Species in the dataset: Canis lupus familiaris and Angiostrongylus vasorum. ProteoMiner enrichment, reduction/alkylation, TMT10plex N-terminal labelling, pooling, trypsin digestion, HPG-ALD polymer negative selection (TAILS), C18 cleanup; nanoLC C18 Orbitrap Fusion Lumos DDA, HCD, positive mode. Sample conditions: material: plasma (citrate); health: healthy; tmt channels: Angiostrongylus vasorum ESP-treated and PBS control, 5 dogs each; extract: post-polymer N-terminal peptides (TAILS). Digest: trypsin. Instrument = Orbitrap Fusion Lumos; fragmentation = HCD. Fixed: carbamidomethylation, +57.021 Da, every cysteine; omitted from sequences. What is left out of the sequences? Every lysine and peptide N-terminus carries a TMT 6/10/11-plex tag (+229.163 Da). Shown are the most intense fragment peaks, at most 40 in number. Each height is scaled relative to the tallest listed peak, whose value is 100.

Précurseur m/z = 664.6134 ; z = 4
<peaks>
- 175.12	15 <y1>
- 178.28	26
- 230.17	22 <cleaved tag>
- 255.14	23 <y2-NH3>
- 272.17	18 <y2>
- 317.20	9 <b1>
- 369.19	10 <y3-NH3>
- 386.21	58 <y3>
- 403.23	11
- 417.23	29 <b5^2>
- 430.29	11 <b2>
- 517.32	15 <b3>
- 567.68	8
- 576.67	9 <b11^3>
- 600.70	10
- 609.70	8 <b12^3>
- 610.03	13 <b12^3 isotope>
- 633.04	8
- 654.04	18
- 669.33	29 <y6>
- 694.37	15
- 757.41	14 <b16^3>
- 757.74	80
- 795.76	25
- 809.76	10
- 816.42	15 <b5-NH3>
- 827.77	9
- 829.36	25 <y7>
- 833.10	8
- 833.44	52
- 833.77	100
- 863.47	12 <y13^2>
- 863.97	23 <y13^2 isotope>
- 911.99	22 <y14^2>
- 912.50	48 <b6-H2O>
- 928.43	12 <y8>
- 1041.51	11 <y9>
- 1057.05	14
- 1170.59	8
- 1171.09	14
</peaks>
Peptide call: SLSCRPPMVKLVCPADNPR, 0.99
Mods: only the fixed ones; Chemical formula: C108[13C]8H197N31[15N]2O31S3; Monoisotopic mass: 2654.4224 Da; Bond coverage: 12 of 18; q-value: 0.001